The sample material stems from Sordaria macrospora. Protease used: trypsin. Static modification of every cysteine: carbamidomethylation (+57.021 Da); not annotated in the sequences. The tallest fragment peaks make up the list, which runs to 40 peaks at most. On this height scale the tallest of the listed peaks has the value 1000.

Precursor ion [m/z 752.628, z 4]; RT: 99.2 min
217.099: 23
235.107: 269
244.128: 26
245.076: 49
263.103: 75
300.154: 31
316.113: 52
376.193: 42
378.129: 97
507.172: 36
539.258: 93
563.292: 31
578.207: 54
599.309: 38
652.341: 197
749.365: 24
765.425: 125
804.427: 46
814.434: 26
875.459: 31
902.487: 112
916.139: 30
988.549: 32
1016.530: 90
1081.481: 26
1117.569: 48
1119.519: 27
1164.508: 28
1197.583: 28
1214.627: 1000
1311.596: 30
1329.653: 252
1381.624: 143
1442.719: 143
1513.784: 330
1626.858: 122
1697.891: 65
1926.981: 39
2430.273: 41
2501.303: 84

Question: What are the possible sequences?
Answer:
#1 N[Deamidated]FDEAIDKFTQAIALDPTNHILYSNR - 98%

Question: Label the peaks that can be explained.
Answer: a2 (235.107); internal-DK (244.128); internal-DE (245.076); b2 (263.103); internal-AID (300.154); internal-DEA (316.113); y3 (376.193); b3 (378.129); b4 (507.172); y4 (539.258); internal-PTNHI (563.292); b5 (578.207); y10-NH3++ (599.309); y5 (652.341); y6 (765.425); y7 (902.487); y8 (1016.530); b9 (1081.481); y9 (1117.569); b10-H2O (1164.508); y10 (1214.627); y11 (1329.653); b12 (1381.624); y13 (1513.784); y14 (1626.858); y15 (1697.891); y21 (2430.273); y22 (2501.303)

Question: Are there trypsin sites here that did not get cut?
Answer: 1, C-terminal to K8.